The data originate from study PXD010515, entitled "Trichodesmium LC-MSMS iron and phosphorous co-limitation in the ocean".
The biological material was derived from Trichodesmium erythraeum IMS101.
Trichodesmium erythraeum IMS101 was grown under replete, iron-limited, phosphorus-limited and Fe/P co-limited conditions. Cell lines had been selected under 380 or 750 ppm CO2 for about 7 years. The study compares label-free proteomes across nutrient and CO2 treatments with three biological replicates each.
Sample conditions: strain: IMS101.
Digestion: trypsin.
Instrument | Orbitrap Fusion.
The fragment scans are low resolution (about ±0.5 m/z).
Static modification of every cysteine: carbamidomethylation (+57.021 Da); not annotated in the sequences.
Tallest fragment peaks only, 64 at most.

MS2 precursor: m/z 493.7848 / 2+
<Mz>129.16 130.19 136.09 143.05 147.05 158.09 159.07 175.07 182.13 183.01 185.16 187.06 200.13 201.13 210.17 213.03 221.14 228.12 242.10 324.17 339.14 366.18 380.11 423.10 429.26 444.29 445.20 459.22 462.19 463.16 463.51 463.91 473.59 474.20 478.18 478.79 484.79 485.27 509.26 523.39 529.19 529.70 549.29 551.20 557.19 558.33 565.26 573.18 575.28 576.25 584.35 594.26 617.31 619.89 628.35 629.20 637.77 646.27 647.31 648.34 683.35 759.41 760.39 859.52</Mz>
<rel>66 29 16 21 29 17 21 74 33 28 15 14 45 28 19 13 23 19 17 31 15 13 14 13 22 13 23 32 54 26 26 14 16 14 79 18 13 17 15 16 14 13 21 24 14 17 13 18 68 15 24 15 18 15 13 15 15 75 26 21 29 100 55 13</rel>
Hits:
* QVLAIATDR (confident, 99%)
Modified residues: none
Chemical formula: C42H75N13O14
Precursor mass error: -0.6 ppm
Intensity explained: 39%
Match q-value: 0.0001
Source protein: CinA-like protein (Tery_2662, Q111G9)
Position in protein: 51-59
Species: Trichodesmium erythraeum
Precursor neutral mass: 985.555 Da
Marked peaks:
ion	m/z
y1-NH3	158.09
y1	175.07
a2	200.13
b2-H2O	210.17
b2	228.12
b3-NH3 or y6++	324.17
y4-NH3	445.20
y4	462.19
parent-H2O++	484.79
y5	575.28
y5 iso1	576.25
y6-H2O	628.35
y6	646.27
y6 iso1	647.31
y7	759.41
y7 iso1	760.39